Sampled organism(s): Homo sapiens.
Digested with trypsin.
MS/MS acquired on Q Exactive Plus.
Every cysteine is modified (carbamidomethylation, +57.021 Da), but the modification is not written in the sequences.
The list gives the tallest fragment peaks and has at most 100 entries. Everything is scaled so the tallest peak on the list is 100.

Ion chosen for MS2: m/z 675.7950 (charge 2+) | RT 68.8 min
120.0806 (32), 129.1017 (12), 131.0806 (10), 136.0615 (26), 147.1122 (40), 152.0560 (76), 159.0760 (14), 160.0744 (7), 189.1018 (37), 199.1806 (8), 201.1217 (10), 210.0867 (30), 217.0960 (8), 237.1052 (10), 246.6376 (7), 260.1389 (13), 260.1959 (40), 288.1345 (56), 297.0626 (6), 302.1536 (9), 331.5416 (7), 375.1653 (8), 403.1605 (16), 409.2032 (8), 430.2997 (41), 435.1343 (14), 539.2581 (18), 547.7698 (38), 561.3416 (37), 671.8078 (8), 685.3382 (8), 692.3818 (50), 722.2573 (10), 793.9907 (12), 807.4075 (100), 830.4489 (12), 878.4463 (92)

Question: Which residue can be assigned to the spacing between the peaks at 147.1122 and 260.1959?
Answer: The two peaks differ by 113.0837; this matches leucine or isoleucine (L/I), residue mass 113.0841.

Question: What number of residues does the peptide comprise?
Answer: A total of 12 residues.

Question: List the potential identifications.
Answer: ASS[+79.9663]FADMMGILK, probability 98%

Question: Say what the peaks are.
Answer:
ion	m/z
imm. F	120.08
y1-18	129.10
a2	131.08
y1	147.11
b2	159.08
y2	260.20
internal MGI	302.15
b4-98	375.17
y4	430.30
internal DMMG	435.13
y10-98^2+	547.77
y5	561.34
y6	692.38
y7	807.41
y8	878.45

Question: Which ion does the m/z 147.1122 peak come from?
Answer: At m/z 147.1122 the ion is y1, which denotes the last residue (K), charge 1+.